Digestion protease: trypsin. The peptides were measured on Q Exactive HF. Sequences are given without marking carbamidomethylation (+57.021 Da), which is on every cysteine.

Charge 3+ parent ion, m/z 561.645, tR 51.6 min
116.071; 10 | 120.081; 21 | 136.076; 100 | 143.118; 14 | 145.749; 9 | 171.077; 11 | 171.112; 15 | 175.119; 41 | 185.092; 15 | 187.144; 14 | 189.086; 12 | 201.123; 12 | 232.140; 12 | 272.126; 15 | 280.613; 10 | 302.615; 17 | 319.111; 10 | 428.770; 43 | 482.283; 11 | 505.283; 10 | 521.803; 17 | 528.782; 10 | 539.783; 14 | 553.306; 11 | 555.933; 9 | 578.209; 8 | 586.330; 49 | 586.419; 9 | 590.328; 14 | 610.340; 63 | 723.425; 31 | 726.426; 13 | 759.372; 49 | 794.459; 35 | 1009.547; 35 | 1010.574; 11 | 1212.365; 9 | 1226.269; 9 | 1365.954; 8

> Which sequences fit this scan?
{"STTTLGLSQALGAHLGR": 0.99}

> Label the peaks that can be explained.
[(171.077, "b2-H2O"), (175.119, "y1"), (189.086, "b2"), (232.140, "y2"), (272.126, "b3-H2O"), (482.283, "y4"), (505.283, "y10++"), (553.306, "y11-NH3++"), (590.328, "y12++"), (610.340, "y6"), (723.425, "y7"), (794.459, "y8"), (1009.547, "y10")]